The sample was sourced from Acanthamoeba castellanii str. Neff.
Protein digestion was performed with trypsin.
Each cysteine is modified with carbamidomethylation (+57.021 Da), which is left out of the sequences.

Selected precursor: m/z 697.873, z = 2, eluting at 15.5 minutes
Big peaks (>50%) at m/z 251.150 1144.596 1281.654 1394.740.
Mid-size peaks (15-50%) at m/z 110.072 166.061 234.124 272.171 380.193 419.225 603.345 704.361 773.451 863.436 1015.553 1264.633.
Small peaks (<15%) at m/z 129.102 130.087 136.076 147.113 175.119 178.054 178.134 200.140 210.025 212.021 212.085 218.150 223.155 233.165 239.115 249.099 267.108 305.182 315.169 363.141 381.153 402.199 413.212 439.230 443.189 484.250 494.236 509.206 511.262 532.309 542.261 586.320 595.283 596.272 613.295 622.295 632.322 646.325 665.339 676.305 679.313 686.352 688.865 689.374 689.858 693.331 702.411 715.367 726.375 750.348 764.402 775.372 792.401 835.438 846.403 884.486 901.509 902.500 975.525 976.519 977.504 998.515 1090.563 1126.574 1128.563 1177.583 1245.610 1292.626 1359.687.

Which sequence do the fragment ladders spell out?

The precursor appears at m/z 697.873 with charge 2+; its neutral mass is 1393.731 Da.

y series, read from the C-terminus, beginning at water plus a proton (19.018):
y1 147.113: +128.095 = K
y2 218.150: +71.037 = A
y3 305.182: +87.032 = S
y4 419.225: +114.043 = N
y5 532.309: +113.084 = L/I
y6 603.345: +71.036 = A
y7 702.411: +99.066 = V
y8 773.451: +71.040 = A
y9 901.509: +128.058 = Q
y10 1015.553: +114.044 = N
y11 1144.596: +129.043 = E
y12 1281.654: +137.058 = H
Taking the last y ion from MH+ leaves 113.08 = L/I

b ions, from the N-terminus, starting at a proton (1.007):
b2 251.150: +250.143 = a gap (could be H + L/I, in either order)
b3 380.193: +129.043 = E
b4 494.236: +114.043 = N
b5 622.295: +128.059 = Q
b6 693.331: +71.036 = A
b7 792.401: +99.070 = V
b8 863.436: +71.035 = A
b9 976.519: +113.083 = L/I
b10 1090.563: +114.044 = N
The last b ion falls 286.17 short of MH+ minus water, which corresponds to a stretch of undetermined residues

For the matched peptide, IHENQAVAINSAK, the calculated mass is 1393.731 Da. Note that the steps do not separate L from I.

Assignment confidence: 0.99
Fragment ions:
* 147.113 = y1
* 218.150 = y2
* 305.182 = y3
* 419.225 = y4
* 532.309 = y5
* 603.345 = y6
* 702.411 = y7
* 773.451 = y8
* 901.509 = y9
* 1015.553 = y10
* 1144.596 = y11
* 1281.654 = y12
* 251.150 = b2
* 380.193 = b3
* 494.236 = b4
* 622.295 = b5
* 693.331 = b6
* 792.401 = b7
* 863.436 = b8
* 976.519 = b9
* 1090.563 = b10
* 129.102 = y1-H2O
* 130.087 = y1-NH3
* 200.140 = y2-H2O
* 402.199 = y4-NH3
* 586.320 = y6-NH3
* 884.486 = y9-NH3
* 1264.633 = y12-NH3
* 632.322 = y12-H2O(2+)
* 676.305 = b6-NH3
* 775.372 = b7-NH3
* 846.403 = b8-NH3
* 223.155 = a2
* 665.339 = a6
* 764.402 = a7
* 835.438 = a8
* 688.865 = parent-H2O(2+)
* 1394.740 = parent
* 239.115 = int. HE-CO
* 249.099 = int. HE-H2O
* 267.108 = int. HE
* 315.169 = int. INS
* 363.141 = int. HEN-H2O
* 381.153 = int. HEN
* 413.212 = int. NQAV
* 443.189 = int. ENQA
* 509.206 = int. HENQ
* 110.072 = immonium H